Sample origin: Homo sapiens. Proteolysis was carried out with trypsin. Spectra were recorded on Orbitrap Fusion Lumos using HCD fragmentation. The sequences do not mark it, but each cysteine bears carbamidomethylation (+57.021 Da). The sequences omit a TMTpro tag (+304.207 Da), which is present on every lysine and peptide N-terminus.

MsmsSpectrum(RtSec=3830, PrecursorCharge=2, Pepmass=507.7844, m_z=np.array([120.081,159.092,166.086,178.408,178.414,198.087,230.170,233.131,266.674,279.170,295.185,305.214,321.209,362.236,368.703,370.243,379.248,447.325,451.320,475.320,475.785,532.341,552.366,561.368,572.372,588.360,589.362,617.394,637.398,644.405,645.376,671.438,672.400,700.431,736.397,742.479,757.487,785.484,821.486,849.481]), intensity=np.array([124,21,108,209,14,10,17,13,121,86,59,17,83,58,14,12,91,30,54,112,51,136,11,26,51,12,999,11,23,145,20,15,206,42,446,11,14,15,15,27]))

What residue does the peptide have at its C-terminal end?
Phenylalanine (F).

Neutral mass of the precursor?
The value is 1013.554 Da, the product of (m/z − 1.00728) and 2.

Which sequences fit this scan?
GLGGM[+15.9949]LF (near certain, 99%)

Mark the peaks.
[(120.081, "imm(F)"), (166.086, "y1"), (279.170, "y2"), (305.214, "intact tag"), (362.236, "b1"), (447.325, "a2"), (475.320, "b2"), (475.785, "parent-CH4SO²⁺"), (532.341, "b3"), (561.368, "a4"), (589.362, "b4"), (672.400, "b5-CH4SO"), (736.397, "b5"), (785.484, "b6-CH4SO"), (821.486, "a6"), (849.481, "b6")]

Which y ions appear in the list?
y1 and y2.

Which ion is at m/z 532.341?
m/z 532.341 = b3; the first 3 residues (GLG), charge 1+.